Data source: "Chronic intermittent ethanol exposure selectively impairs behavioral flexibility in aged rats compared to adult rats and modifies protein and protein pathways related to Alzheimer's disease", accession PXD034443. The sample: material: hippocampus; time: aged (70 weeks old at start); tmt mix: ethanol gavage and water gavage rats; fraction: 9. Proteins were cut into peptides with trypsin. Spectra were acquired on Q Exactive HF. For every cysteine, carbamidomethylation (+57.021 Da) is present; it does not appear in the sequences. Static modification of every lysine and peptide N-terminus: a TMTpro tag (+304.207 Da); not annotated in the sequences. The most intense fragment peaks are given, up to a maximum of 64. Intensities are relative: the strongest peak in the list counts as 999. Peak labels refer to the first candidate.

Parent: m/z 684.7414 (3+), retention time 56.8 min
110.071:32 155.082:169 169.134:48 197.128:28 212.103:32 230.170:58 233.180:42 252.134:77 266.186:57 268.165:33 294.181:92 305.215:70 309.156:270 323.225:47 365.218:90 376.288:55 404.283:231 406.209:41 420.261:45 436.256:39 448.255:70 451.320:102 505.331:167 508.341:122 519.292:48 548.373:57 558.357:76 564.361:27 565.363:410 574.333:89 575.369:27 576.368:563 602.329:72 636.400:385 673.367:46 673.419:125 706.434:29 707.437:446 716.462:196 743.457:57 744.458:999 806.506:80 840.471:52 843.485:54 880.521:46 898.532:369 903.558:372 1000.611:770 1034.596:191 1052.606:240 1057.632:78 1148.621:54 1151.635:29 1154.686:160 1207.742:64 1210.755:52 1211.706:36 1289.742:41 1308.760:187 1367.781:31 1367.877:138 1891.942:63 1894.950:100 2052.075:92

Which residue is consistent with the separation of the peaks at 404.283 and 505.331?
They sit 101.048 apart, and that matches threonine (T) (residue mass 101.048).

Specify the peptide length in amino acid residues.
Residue count: 17.

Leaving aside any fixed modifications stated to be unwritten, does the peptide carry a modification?
The answer is no.

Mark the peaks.
y1 +K = 451.32; y2 +G = 508.34; y3 +G = 565.36; y4 +A = 636.40; y5 +A = 707.44; y6 +V = 806.51; y7 +P = 903.56; y8 +P = 1000.61; y9 +G = 1057.63; y10 +P = 1154.69; y11 +G = 1211.71; y12 +P = 1308.76; b1 +V = 404.28; b2 +T = 505.33; b3 +A = 576.37; b4 +P = 673.42; b5 +A = 744.46; b7 +PG = 898.53; b9 +PG = 1052.61; b3-H2O = 558.36; b7-H2O = 880.52; b9-H2O = 1034.60; a1 = 376.29; a3 = 548.37; a5 = 716.46; int. PG = 155.08; int. PV-CO = 169.13; int. PV = 197.13; int. GPG = 212.10; int. PGP = 252.13; int. PVA = 268.17; int. PPV = 294.18; int. PGPG = 309.16; int. PPVA = 365.22; int. PGPGP = 406.21; int. PPVAA = 436.26; int. PGPPV = 448.26; int. PGPPVA = 519.29; intact tag = 305.22

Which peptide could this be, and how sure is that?
VTAPAPGPGPPVAAGGK (secure)

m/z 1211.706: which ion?
Assignment for m/z 1211.706: y11, i.e. the last 11 residues (GPGPPVAAGGK), charge 1+.